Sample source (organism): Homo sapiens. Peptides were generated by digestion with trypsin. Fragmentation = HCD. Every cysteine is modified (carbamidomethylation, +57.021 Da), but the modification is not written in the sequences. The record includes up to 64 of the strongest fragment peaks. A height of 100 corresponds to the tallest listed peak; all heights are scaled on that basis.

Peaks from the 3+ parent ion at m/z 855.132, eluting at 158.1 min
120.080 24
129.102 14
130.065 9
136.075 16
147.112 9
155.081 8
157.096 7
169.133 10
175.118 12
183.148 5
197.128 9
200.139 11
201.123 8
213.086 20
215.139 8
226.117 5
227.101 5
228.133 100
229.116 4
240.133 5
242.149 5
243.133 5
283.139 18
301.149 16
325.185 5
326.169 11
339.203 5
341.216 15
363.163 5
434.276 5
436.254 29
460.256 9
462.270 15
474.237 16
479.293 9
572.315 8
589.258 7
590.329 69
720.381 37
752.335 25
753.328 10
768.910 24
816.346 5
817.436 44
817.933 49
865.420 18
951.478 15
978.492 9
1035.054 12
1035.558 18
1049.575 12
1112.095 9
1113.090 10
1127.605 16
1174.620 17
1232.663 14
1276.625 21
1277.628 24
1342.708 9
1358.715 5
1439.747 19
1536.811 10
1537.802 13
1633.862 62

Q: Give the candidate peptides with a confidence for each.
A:
1. [+43.0058]-ALLPGPPLQPPPPAPVLLYDQGGGR (99%)

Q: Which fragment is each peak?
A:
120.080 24 unassigned
129.102 14 unassigned
130.065 9 unassigned
136.075 16 Imm-Y
147.112 9 unassigned
155.081 8 internal PG
157.096 7 unassigned
169.133 10 internal PV-CO
175.118 12 y1
183.148 5 unassigned
197.128 9 internal PV
200.139 11 a2
201.123 8 unassigned
213.086 20 unassigned
215.139 8 unassigned
226.117 5 internal QP
227.101 5 unassigned
228.133 100 b2
229.116 4 unassigned
240.133 5 unassigned
242.149 5 internal LQ
243.133 5 unassigned
283.139 18 unassigned
301.149 16 unassigned
325.185 5 unassigned
326.169 11 unassigned
339.203 5 internal PLQ
341.216 15 b3
363.163 5 unassigned
434.276 5 unassigned
436.254 29 internal PPLQ
460.256 9 internal PPPPA
462.270 15 internal PGPPL
474.237 16 y5
479.293 9 unassigned
572.315 8 unassigned
589.258 7 y6
590.329 69 internal PGPPLQ
720.381 37 y14++
752.335 25 y7
753.328 10 unassigned
768.910 24 y15++
816.346 5 unassigned
817.436 44 y16++
817.933 49 y16++ M+1
865.420 18 y8
951.478 15 unassigned
978.492 9 y9
1035.054 12 y20++
1035.558 18 y20++ M+1
1049.575 12 unassigned
1112.095 9 y22++
1113.090 10 unassigned
1127.605 16 unassigned
1174.620 17 y11
1232.663 14 unassigned
1276.625 21 unassigned
1277.628 24 unassigned
1342.708 9 y13
1358.715 5 unassigned
1439.747 19 y14
1536.811 10 y15
1537.802 13 y15 M+1
1633.862 62 y16

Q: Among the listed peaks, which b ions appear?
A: b2 and b3.

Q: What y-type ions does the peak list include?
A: y1, y5, y6, y7, y8, y9, y11, y13, y14, y15, y16, y20 and y22.